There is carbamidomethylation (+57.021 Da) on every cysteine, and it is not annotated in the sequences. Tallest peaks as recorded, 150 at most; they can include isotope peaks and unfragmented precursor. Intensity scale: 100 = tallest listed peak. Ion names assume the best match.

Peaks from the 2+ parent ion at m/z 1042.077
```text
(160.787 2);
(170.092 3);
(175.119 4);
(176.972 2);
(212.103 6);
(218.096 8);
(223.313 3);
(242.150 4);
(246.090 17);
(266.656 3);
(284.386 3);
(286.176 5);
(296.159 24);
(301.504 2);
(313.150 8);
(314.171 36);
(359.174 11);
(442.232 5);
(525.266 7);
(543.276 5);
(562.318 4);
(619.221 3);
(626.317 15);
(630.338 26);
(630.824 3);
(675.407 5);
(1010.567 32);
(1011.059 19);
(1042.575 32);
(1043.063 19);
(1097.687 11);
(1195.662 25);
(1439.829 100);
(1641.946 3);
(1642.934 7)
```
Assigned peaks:
* 562.32 = y5
* 675.41 = y6
* 1097.69 = y10
* 1439.83 = y14
* 1641.95 = y16
* 314.17 = b3
* 442.23 = b4
* 543.28 = b5
* 296.16 = b3-H2O
* 525.27 = b5-H2O
* 626.32 = b6-H2O
* 286.18 = a3
* 212.10 = int. PGG
* 242.15 = int. IQ
* 246.09 = int. GGM
* 313.15 = int. TPGG
ID: (+42.01)-ASIQTTPGGMPVLILKEGTK
Certainty: fairly high, 90%
Modifications: acetylation on the N-terminus; Formula: C92H159N23O29S; Theoretical neutral mass: 2082.1395 Da; Bond coverage: 7 of 19; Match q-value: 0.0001; From protein: Archaeal thermosome (ths5, A0A060HJE7); Taxon: Nitrososphaera viennensis; Residues whose order the peaks leave open: A1-I3, P7-M10, P11-I14, K16-K20

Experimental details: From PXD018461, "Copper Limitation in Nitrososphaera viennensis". The biological source of the sample is Nitrososphaera viennensis EN76. Sample conditions: strain: EN76; material: cells; treatment: copper limitation (TETA chelator); time: 13 days; extract: TRIzol protein extract. The enzyme used for digestion was trypsin. MS/MS acquired on Q Exactive Plus. The peak lists were processed by MaxQuant, which moves fragments of known charge to their 1+ m/z.